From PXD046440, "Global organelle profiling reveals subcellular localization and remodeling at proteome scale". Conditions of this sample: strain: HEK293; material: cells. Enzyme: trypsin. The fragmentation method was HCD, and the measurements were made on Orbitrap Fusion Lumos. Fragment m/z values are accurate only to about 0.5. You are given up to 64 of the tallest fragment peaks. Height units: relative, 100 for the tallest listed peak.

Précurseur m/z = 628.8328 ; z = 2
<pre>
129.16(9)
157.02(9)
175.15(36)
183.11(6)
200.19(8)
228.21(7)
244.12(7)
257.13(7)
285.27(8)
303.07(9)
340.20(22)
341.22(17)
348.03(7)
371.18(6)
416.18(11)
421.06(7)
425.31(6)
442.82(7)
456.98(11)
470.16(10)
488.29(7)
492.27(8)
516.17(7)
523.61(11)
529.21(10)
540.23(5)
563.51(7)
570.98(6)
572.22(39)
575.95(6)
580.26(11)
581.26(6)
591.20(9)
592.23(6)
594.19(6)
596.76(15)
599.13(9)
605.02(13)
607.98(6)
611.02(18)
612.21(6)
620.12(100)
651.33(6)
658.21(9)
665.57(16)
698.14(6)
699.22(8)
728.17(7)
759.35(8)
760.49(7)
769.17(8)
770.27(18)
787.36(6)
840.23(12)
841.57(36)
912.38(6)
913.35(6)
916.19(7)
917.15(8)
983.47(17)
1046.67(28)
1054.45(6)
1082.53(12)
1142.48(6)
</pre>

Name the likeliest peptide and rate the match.
PSREEELAAVR (prob. 99%)

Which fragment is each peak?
{"157.02": "a2 or y1-H2O", "175.15": "y1", "257.13": "y2-NH3", "416.18": "y4", "456.98": "b8²⁺", "470.16": "b4", "529.21": "y5", "580.26": "y10²⁺", "599.13": "b5", "620.12": "p-H2O²⁺", "658.21": "y6", "728.17": "b6", "770.27": "y7-NH3", "787.36": "y7", "841.57": "b7", "912.38": "b8", "983.47": "b9", "1082.53": "b10", "1142.48": "y10-NH3"}

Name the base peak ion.
The peak at m/z 620.12 is the ion p-H2O²⁺, which here means the whole peptide after loss of water.

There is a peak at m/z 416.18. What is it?
The signal at m/z 416.18 corresponds to y4, namely the last 4 residues (AAVR), charge 1+.

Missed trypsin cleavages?
Yes; the enzyme missed 1, after R3.

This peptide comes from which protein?
Multiple myeloma tumor-associated protein 2 (MMTAG2, Q9BU76, Homo sapiens), residues 61 to 71.